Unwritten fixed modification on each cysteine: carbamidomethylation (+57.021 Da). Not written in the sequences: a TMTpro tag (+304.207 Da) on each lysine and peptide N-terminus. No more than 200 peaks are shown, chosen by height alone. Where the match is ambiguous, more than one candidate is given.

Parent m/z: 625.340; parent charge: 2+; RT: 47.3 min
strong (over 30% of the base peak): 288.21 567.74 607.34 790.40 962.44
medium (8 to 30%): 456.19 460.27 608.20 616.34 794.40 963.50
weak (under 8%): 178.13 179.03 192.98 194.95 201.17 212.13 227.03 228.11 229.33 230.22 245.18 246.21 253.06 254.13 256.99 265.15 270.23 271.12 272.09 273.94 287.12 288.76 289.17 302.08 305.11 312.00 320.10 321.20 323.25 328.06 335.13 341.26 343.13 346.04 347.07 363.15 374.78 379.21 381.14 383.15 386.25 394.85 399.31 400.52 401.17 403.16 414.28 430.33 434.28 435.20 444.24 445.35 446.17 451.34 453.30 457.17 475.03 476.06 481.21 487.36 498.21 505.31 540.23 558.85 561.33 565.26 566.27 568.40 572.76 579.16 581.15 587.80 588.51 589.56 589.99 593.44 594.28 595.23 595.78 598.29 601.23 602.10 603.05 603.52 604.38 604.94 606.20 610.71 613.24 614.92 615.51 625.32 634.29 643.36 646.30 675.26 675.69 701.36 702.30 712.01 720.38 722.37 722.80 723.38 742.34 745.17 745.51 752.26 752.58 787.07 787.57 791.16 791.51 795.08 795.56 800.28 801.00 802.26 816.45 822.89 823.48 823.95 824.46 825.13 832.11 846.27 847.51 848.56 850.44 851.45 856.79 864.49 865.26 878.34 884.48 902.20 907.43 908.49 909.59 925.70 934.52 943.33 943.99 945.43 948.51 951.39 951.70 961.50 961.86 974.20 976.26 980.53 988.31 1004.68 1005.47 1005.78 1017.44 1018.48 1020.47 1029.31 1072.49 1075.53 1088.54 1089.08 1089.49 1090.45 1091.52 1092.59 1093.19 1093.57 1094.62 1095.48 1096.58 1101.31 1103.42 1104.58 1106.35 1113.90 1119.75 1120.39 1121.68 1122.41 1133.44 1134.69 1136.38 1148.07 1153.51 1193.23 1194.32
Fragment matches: [(288.21, "y2 +LR"), (460.27, "y4 +GD"), (816.45, "y8"), (434.28, "b1 +E"), (505.31, "b2 +A"), (604.38, "b3 +V"), (790.40, "b5 +AD"), (962.44, "b7 +GD"), (1075.53, "b8 +L"), (271.12, "y2-NH3"), (616.34, "parent-H2O++"), (435.20, "b1 isotope"), (963.50, "b7 isotope")]
Sequences that fit:
1) EAVADGDLR | 0.99
Elemental formula: C46[13C]7H89N13[15N]2O19
Intensity explained: 41%
Cleavages seen: 6 of 8
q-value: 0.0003
Source protein: Transcriptional regulator, TetR family (KY5_4118, A0A291QCA0)
Residues whose order the peaks leave open: A4-D5, G6-D7

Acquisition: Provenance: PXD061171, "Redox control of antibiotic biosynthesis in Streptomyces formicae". organism=Streptomyces formicae. Experimental condition: material: whole-cell biomass; medium: SFM agar; time: 5 days growth. Proteolytic enzyme: trypsin. Instrument: Orbitrap Eclipse, CID. The fragment scans are low resolution (about ±0.5 m/z).